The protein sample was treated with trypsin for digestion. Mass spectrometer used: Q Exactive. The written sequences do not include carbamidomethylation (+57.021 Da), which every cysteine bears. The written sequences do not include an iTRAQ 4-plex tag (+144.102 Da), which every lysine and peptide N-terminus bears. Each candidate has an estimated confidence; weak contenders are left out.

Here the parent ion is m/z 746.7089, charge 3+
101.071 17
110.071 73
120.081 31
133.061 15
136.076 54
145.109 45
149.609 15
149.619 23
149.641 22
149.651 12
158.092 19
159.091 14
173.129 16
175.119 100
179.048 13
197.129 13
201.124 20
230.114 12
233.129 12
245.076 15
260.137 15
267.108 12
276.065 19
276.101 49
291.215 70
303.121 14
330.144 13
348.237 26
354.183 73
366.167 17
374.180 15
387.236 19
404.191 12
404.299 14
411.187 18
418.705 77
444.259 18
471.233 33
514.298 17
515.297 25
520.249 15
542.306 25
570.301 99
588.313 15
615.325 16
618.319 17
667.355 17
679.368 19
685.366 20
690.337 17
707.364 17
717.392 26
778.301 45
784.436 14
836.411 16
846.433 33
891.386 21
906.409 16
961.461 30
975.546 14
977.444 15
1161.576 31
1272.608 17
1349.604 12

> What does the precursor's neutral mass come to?
Subtract 1.00728 from the m/z and multiply the result by 3: 2237.105 Da.

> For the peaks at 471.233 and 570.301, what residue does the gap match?
gap=99.068; residue=valine (V); residue mass=99.068

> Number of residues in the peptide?
18 residues.

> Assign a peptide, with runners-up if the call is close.
S[Formyl]NPVHEIQSLDEVTNLDR
Confidence: fairly confident, 90%

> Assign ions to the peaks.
{"101.071": "imm(Q)", "110.071": "imm(H)", "145.109": "whole tag", "158.092": "y1-NH3+", "173.129": "int(SL-CO)", "175.119": "y1+", "197.129": "int(PV)", "201.124": "int(SL)", "245.076": "int(DE)", "260.137": "b1+", "267.108": "int(HE)", "354.183": "b5++", "374.180": "b2+", "418.705": "b6++", "471.233": "b3+", "542.306": "a4+", "570.301": "b4+", "618.319": "y5+", "679.368": "a5+", "690.337": "b5-NH3+", "707.364": "b5+", "717.392": "y6+", "836.411": "b6+", "846.433": "y7+", "961.461": "y8+", "1161.576": "y10+", "1272.608": "y11-NH3+"}